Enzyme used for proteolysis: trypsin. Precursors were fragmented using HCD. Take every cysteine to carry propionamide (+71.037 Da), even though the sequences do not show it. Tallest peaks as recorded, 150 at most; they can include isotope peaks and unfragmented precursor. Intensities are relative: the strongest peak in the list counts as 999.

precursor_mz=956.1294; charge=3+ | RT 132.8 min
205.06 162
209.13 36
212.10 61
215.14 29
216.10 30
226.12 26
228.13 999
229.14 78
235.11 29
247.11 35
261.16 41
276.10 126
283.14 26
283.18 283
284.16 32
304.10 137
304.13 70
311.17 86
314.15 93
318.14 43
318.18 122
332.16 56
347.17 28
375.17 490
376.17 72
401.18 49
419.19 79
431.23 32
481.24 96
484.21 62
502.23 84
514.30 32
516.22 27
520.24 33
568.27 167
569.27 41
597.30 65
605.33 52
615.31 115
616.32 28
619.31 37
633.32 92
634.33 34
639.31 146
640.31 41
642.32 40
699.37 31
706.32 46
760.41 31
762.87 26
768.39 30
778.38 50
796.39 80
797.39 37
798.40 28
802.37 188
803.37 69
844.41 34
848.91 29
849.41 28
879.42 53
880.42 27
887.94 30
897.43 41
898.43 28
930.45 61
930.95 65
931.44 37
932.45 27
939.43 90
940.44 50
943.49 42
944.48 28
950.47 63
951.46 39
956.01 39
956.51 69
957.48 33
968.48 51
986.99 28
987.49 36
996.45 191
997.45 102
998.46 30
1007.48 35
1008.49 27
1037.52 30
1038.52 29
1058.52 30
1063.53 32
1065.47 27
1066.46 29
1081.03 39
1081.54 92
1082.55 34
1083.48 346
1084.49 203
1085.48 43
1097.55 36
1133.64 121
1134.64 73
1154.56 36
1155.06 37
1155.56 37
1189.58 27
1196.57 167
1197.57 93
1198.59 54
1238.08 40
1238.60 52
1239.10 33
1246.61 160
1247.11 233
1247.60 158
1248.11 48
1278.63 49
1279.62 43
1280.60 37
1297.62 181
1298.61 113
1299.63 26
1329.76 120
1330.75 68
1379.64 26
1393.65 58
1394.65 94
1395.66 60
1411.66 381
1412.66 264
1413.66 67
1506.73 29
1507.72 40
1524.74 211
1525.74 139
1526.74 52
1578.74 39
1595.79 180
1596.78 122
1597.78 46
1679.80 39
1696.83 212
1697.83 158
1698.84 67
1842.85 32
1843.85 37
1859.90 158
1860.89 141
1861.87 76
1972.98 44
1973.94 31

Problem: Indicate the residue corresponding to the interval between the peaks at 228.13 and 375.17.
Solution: Spacing 147.04 -> methionine (M) with oxidation, residue mass 147.04.

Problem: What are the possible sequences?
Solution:
1. VAGM[+15.9949]PSFSTLYTAINTLSGHYASYGNK, 0.99

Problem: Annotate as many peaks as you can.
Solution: y(2)+ 261.16; y(3)+ 318.18; y(4)+ 481.24; y(5)+ 568.27; y(6)+ 639.31; y(7)+ 802.37; y(8)+ 939.43; y(9)+ 996.45; y(10)+ 1083.48; y(11)+ 1196.57; y(12)+ 1297.62; y(13)+ 1411.66; y(14)+ 1524.74; y(14)++ 762.87; y(15)+ 1595.79; y(16)+ 1696.83; y(16)++ 848.91; y(17)+ 1859.90; y(17)++ 930.45; y(18)+ 1972.98; y(18)++ 986.99; y(19)++ 1037.52; y(20)++ 1081.03; y(21)++ 1154.56; y(23)++ 1246.61; y(24)+++ 880.42; b(3)+ 228.13; b(4)+ 375.17; b(7)+ 706.32; b(10)+ 1007.48; y(10)-H2O+ 1065.47; y(10)-NH3+ 1066.46; y(12)-H2O+ 1279.62; y(12)-NH3+ 1280.60; y(13)-H2O+ 1393.65; y(13)-NH3+ 1394.65; y(14)-H2O+ 1506.73; y(14)-NH3+ 1507.72; y(15)-NH3+ 1578.74; y(16)-NH3+ 1679.80; y(17)-NH3+ 1842.85; y(22)-NH3++ 1189.58; y(23)-NH3++ 1238.08; b(4)-CH4SO+ 311.17; b(7)-CH4SO+ 642.32; b(10)-CH4SO+ 943.49; b(13)-CH4SO+ 1278.63; a(4)+ 347.17; int(GM[+15.9949]) 205.06; int(TL) 215.14; int(NT) 216.10; int(SF) 235.11; int(AGM[+15.9949]) 276.10; int(PSF-H2O) 314.15; int(PSF) 332.16; int(PSFS) 419.19; int(PSFST) 520.24; int(PSFSTL) 633.32; b(3)+ iso1 229.14; b(4)+ iso1 376.17; y(5)+ iso1 569.27; int(PSFSTL) iso1 634.33; y(6)+ iso1 640.31; y(7)+ iso1 803.37; y(16)++ iso1 849.41; y(17)++ iso1 930.95; y(17)++ iso2 931.44; y(8)+ iso1 940.44; y(18)++ iso1 987.49; y(9)+ iso1 997.45; y(9)+ iso2 998.46; b(10)+ iso1 1008.49; y(10)+ iso1 1084.49; y(10)+ iso2 1085.48; y(21)++ iso1 1155.06; y(21)++ iso2 1155.56; y(11)+ iso1 1197.57; y(23)++ iso1 1247.11; y(23)++ iso2 1247.60; y(23)++ iso3 1248.11; y(12)+ iso1 1298.61; y(12)+ iso2 1299.63; y(13)-NH3+ iso1 1395.66; y(13)+ iso1 1412.66; y(13)+ iso2 1413.66; y(14)+ iso1 1525.74; y(14)+ iso2 1526.74; y(15)+ iso1 1596.78; y(15)+ iso2 1597.78; y(16)+ iso1 1697.83; y(16)+ iso2 1698.84; y(17)-NH3+ iso1 1843.85